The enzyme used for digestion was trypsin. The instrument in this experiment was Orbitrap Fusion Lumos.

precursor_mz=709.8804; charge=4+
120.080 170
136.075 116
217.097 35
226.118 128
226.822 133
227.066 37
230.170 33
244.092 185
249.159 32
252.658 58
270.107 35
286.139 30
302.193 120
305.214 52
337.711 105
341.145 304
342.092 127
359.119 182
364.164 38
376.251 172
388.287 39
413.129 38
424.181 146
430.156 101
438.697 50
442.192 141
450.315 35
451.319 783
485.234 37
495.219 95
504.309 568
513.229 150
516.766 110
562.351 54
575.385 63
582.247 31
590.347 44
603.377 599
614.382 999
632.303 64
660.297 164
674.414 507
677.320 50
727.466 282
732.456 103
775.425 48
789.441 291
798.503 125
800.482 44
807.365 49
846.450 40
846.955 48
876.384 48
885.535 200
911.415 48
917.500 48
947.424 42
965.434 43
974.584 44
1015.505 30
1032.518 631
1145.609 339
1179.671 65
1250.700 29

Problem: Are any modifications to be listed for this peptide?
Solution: Yes, as follows: a TMTpro tag on the N-terminus and a TMTpro tag on K20.

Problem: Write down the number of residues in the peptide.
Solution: Residue count: 20.

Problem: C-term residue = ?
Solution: Lysine, written K.

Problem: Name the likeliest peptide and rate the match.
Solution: (tmtpro)-AQVADQDIPQDTAFFSALYK(tmtpro)
Match probability: 0.99
Could also be: none

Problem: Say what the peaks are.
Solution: 120.080: imm F; 136.075: imm Y; 226.118: int PQ; 244.092: int DQ; 286.139: int VAD; 305.214: intact tag; 341.145: int PQD; 359.119: int DQD; 376.251: b1; 430.156: int ADQD; 442.192: int PQDT; 451.319: y1; 504.309: b2; 513.229: int PQDTA; 575.385: a3; 603.377: b3; 614.382: y2; 660.297: int PQDTAF; 674.414: b4; 727.466: y3; 789.441: b5; 798.503: y4; 846.450: y12++; 846.955: y12++ M+1; 885.535: y5; 917.500: b6; 1015.505: b7-NH3; 1032.518: b7; 1145.609: b8; 1179.671: y7; 1250.700: y8
Looks chimeric with: (tmtpro)-SGIIGLELESFSSAEAGR/3 at m/z 709.71, with 562.351: b3; 677.320: y7; 732.456: b5; 911.415: y9; 974.584: b7